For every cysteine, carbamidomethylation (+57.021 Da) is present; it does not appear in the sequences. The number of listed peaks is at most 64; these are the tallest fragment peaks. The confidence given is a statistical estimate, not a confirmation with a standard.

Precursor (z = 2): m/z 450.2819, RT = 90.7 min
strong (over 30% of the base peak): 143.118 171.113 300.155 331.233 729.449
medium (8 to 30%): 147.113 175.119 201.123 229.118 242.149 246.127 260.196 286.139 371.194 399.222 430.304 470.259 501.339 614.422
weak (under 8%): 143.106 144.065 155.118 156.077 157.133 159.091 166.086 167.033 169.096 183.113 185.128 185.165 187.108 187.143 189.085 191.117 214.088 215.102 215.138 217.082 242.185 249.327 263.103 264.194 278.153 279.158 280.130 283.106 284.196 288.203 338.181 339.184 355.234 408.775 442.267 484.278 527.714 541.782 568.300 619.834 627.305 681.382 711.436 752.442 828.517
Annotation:
143.118	a2
729.449	y7
171.113	b2
300.155	DLA internal
331.233	y3
470.259	b5
399.222	b4
501.339	y5
147.113	y1
286.139	b3
614.422	y6
430.304	y4
260.196	y2
201.123	DL-CO internal
229.118	DL internal
242.149	AVA internal
355.234	LAVA internal
828.517	y8
284.196	LAV internal
711.436	y7-H2O
157.133	LA-CO internal
187.108	VD-CO internal
185.128	LA internal
215.102	VD internal
442.267	a5
242.185	y2-H2O
Best candidate: AVDLAVALK (confident)
PTMs: none
Molecular formula: C41H74N10O12
Monoisotopic mass: 898.5488 Da
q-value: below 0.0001
Protein match: Signal recognition particle receptor FtsY (ftsY, A0A1Z3NAD6)
Organism: Bdellovibrio bacteriovorus
Neutral mass: 898.549 Da

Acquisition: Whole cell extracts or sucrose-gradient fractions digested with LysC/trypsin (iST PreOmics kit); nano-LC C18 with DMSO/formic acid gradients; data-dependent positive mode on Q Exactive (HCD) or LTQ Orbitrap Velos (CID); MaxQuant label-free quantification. Conditions of this sample: organism: Bdellovibrio bacteriovorus; material: cells; extract: whole cell extract; method: Q Exactive, HCD, 120 min gradient. Cleavage enzyme: trypsin. The data were collected using HCD fragmentation.